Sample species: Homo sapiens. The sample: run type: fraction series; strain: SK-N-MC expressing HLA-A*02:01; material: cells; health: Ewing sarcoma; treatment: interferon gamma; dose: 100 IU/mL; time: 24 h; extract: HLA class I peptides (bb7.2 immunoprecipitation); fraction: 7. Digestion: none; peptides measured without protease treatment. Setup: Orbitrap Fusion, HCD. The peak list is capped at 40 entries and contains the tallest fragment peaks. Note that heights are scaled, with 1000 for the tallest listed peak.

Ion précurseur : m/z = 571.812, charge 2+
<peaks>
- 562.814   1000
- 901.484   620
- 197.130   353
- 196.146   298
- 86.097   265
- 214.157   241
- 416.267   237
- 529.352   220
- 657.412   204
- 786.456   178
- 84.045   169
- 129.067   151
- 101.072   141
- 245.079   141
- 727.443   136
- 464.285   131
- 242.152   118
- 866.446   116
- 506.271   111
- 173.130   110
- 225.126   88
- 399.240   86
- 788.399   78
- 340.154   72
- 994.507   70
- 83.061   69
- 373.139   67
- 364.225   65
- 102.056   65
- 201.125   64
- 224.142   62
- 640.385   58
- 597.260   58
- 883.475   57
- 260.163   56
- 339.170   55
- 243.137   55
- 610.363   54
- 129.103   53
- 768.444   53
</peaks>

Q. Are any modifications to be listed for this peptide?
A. No modification to report.

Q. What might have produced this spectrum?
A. QIDEQLRQI
Confidence in the match: firm, 99%

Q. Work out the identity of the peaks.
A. 84.045 = imm. E-H2O | 86.097 = imm. L/I | 101.072 = a1 | 102.056 = imm. E | 214.157 = a2 | 224.142 = b2-H2O | 225.126 = b2-NH3 | 242.152 = b2 | 243.137 = y2-NH3 | 245.079 = int(DE) | 260.163 = y2 | 339.170 = b3-H2O | 340.154 = b3-NH3 | 373.139 = int(DEQ) | 399.240 = y3-NH3 | 416.267 = y3 | 506.271 = b8²⁺ | 529.352 = y4 | 562.814 = precursor-H2O²⁺ | 597.260 = b5-NH3 | 640.385 = y5-NH3 | 657.412 = y5 | 768.444 = y6-H2O | 786.456 = y6 | 866.446 = b7-NH3 | 883.475 = b7 | 901.484 = y7 | 994.507 = b8-NH3

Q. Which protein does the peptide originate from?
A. RNA-binding protein FXR1 (FXR1, P51114), residues 370 to 378 (not unique: other genes encoding it, 2).

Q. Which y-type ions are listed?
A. y2, y3, y4, y5, y6 and y7.

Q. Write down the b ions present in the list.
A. b2, b7 and b8.

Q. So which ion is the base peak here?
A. The annotation at m/z 562.814 is precursor-H2O²⁺, which stands for the whole peptide after loss of water.